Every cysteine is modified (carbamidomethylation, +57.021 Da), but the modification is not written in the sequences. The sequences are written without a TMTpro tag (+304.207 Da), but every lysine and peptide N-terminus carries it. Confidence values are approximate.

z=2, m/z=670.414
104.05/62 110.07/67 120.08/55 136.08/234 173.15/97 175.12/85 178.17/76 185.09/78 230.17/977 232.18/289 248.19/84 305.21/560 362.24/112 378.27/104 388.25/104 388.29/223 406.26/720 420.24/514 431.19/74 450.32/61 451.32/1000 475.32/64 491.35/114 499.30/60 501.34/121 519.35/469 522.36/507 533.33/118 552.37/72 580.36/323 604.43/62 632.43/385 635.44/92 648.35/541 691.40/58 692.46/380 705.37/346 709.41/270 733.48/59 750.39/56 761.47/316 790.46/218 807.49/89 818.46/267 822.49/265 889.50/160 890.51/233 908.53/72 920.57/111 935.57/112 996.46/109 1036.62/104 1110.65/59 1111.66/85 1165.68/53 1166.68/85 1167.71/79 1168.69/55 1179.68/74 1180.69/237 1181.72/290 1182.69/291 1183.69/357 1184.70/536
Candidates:
  DLDGIAK (0.90)
Monoisotopic mass: 1338.8004 Da
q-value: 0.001
Neutral mass: 1338.813 Da
Residues whose order the peaks leave open: none
Fragment matches:
451.32 → y1
522.36 → y2
635.44 → y3
692.46 → y4
807.49 → y5
920.57 → y6
420.24 → b1
533.33 → b2
648.35 → b3
705.37 → b4
818.46 → b5
889.50 → b6
790.46 → y5-NH3
305.21 → intact tag

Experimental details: Sample from Arabidopsis thaliana. Recorded for this sample: material: seedlings; medium: MS solid medium. Proteins were cut into peptides with trypsin. Fragmentation by HCD; spectra measured on Q Exactive HF.